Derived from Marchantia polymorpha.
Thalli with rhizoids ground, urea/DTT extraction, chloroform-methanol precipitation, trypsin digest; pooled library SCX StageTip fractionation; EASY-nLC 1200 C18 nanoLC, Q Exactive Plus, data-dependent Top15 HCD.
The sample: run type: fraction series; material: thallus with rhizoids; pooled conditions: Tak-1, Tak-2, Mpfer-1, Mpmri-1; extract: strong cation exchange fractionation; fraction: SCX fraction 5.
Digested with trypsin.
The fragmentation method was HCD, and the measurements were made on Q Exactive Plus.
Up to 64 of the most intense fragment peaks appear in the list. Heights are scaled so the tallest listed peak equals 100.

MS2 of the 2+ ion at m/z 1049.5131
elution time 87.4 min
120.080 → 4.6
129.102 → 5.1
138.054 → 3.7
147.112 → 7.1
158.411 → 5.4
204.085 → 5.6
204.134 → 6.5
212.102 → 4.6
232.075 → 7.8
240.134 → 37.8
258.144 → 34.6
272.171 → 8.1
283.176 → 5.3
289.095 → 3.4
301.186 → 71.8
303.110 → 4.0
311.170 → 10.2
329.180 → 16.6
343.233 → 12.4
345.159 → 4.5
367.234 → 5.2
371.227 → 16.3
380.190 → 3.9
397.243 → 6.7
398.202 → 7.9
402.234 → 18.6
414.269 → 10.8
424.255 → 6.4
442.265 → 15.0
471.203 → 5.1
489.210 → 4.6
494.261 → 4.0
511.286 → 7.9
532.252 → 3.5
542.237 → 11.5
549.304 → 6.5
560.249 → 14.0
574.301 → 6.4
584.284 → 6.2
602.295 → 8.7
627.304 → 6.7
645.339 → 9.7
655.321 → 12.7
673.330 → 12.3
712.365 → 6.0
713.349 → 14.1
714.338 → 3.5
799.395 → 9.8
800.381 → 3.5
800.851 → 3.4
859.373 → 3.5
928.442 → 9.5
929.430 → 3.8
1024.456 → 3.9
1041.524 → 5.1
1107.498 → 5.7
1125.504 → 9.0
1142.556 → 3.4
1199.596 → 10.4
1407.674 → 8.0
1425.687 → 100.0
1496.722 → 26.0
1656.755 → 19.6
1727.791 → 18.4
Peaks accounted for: [(147.112, "y1"), (204.134, "y2"), (301.186, "y3"), (402.234, "y4"), (549.304, "y5"), (712.365, "y6"), (799.395, "y7"), (928.442, "y8"), (1041.524, "y9"), (1199.596, "y11"), (1425.687, "y13"), (713.349, "y13 2+"), (1496.722, "y14"), (1656.755, "y15"), (1727.791, "y16"), (258.144, "b3"), (371.227, "b4"), (442.265, "b5"), (602.295, "b6"), (673.330, "b7"), (129.102, "y1-H2O"), (283.176, "y3-H2O"), (1407.674, "y13-H2O"), (240.134, "b3-H2O"), (424.255, "b5-H2O"), (584.284, "b6-H2O"), (655.321, "b7-H2O"), (343.233, "a4"), (414.269, "a5"), (574.301, "a6"), (645.339, "a7"), (232.075, "int AC[+57.0215]"), (303.110, "int AC[+57.0215]A"), (345.159, "int IAC[+57.0215]"), (120.080, "immonium F")]
Peptide candidates: {"GSLIAC[+57.0215]APEGTIESYFTPGK": "near certain, 99%"}
Modifications: carbamidomethylation on C6; Elemental formula: C93H144N22O31S; Matched intensity: 76%; Backbone bonds with an ion: 15 of 19; Protein: Lipoxygenase (AXG93_2507s1220, A0A176W5K5); Position in protein: 684-703; Measured neutral mass: 2097.012 Da